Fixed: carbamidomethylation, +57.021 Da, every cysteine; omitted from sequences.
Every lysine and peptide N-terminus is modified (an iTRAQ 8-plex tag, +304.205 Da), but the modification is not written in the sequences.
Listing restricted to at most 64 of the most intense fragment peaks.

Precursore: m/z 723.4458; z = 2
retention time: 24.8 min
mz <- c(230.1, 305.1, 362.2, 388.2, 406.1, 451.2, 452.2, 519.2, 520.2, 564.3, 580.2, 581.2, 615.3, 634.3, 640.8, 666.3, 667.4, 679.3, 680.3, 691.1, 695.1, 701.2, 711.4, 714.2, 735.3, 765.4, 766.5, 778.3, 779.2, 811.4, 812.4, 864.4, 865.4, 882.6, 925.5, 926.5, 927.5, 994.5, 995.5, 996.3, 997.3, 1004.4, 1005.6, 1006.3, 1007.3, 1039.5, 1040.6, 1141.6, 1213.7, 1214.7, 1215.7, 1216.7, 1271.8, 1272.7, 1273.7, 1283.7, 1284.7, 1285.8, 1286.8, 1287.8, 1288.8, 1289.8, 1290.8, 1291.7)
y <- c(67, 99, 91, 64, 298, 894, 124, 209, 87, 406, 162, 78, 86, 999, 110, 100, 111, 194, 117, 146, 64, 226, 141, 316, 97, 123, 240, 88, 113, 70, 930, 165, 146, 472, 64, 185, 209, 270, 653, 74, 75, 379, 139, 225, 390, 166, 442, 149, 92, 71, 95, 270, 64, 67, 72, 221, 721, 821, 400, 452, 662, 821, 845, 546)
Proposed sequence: TLDTFIK
Confidence: 99%
Other candidates: -
Mass error: +1.4 ppm
Cleavages seen: 6 of 6
Protein match: Proteasome subunit alpha type-6 (PRE5, P40302)
Location: 175-181
Species: Saccharomyces cerevisiae
Precursor neutral mass: 1444.877 Da
Order not shown by the fragments: none
Annotation: 406.1 -> b1+, 451.2 -> y1+, 452.2 -> y1+ isotope, 519.2 -> b2+, 520.2 -> b2+ isotope, 564.3 -> y2+, 634.3 -> b3+, 711.4 -> y3+, 714.2 -> precursor-H2O++, 735.3 -> b4+, 812.4 -> y4+, 864.4 -> b5-H2O+, 927.5 -> y5+, 995.5 -> b6+, 996.3 -> b6+ isotope, 1040.6 -> y6+

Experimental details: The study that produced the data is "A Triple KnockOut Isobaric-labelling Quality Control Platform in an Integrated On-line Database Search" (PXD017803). In terms of species, the sample is from Saccharomyces cerevisiae. Proteolytic enzyme: trypsin. Spectra were acquired by CID fragmentation. Low-resolution MS/MS; allow 0.5 m/z on fragment masses.